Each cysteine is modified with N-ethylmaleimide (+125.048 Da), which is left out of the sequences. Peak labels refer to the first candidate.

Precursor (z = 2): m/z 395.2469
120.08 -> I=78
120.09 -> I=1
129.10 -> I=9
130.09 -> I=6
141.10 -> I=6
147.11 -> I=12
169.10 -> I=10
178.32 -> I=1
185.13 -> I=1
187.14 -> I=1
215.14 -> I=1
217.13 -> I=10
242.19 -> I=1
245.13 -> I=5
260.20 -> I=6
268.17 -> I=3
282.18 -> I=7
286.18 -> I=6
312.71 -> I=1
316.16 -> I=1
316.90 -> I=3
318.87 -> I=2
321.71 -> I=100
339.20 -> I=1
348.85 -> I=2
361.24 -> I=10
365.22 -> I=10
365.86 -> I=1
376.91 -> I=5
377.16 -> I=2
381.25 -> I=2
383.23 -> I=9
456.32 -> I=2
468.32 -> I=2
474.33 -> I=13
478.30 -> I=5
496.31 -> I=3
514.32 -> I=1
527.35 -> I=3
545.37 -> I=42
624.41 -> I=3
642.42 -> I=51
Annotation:
147.11,y1
260.20,y2
361.24,y3
474.33,y4
545.37,y5
642.42,y6
321.71,y6^2
245.13,b2
316.16,b3
129.10,y1-H2O
130.09,y1-NH3
242.19,y2-H2O
456.32,y4-H2O
527.35,y5-H2O
624.41,y6-H2O
312.71,y6-H2O^2
217.13,a2
141.10,internal PA-CO
169.10,internal PA
185.13,internal AL
187.14,internal LT-CO
215.14,internal LT
268.17,internal ALT-H2O
282.18,internal PAL
286.18,internal ALT
383.23,internal PALT
496.31,internal PALTL
120.08,imm F
Candidate: FPALTLK, very strong
Modified residues: none; Chemical formula: C39H64N8O9; Matched intensity: 91%; Cleavages seen: 6 of 6; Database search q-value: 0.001; Measured neutral mass: 788.479 Da; Stretches of unproven order: none

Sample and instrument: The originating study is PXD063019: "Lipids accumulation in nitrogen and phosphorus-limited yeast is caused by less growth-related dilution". Organisms in this study: Yarrowia lipolytica and Rhodotorula toruloides. Sample details: strain: IFO0880; material: cells; method: label-free data-dependent acquisition, Orbitrap Fusion Lumos. Protease for the digest: trypsin. Ion dissociation was performed by HCD.